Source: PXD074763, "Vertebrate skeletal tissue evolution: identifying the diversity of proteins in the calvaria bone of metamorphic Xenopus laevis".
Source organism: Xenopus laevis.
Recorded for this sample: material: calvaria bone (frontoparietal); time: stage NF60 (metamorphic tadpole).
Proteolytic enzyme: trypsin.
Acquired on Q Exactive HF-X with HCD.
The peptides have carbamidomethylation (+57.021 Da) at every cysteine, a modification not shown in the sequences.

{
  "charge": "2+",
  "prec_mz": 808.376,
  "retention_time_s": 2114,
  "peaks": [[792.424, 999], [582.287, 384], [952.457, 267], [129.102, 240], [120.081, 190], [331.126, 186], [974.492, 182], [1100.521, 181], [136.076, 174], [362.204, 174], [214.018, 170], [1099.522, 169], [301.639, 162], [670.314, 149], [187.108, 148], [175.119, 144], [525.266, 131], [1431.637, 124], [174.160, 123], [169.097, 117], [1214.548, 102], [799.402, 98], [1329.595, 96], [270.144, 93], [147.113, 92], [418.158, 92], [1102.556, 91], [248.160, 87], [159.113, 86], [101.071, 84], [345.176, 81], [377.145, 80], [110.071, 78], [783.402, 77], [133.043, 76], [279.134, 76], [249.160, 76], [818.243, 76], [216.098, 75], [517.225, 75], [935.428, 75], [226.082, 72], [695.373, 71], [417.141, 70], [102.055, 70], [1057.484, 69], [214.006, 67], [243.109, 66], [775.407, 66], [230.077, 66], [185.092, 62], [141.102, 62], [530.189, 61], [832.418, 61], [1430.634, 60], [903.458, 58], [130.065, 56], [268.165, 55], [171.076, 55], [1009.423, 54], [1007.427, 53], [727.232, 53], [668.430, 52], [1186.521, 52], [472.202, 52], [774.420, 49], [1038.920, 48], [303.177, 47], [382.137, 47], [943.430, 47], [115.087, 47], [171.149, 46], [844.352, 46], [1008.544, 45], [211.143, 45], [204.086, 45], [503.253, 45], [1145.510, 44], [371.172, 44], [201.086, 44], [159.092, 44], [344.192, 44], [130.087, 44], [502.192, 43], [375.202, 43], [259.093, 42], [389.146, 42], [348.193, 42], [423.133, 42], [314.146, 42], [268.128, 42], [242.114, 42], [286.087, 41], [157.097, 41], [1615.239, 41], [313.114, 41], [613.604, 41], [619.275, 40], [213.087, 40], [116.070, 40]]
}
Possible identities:
1) VSTNDFCPLGYNTK (almost certain, 99%)
Mods: only the fixed ones
Molecular formula: C70H106N18O24S
Monoisotopic mass: 1614.7348 Da
Bond coverage: 11 of 13
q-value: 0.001
Neutral mass: 1614.737 Da
Order not fixed by the main ion series: V1-S2, T3-N4
Annotation: imm. F (120.081) | y1-18 (129.102) | y1-17 (130.087) | imm. C(cam) (133.043) | imm. Y (136.076) | y1 (147.113) | a2 (159.113) | b2-18 (169.097) | b2 (187.108) | internal PL (211.143) | internal TN (216.098) | internal ND (230.077) | y2 (248.160) | internal PLG (268.165) | b3-18 (270.144) | internal TND-18 (313.114) | internal TND (331.126) | y3-18 (344.192) | y3-17 (345.176) | y3 (362.204) | internal CPL (371.172) | internal NDF (377.145) | internal STND (418.158) | internal DFC (423.133) | b5 (517.225) | y4 (525.266) | y5 (582.287) | y6 (695.373) | y7-18 (774.420) | y7 (792.424) | y8-17 (935.428) | y8 (952.457) | y9 (1099.522) | y9 13C (1100.521) | y10 (1214.548)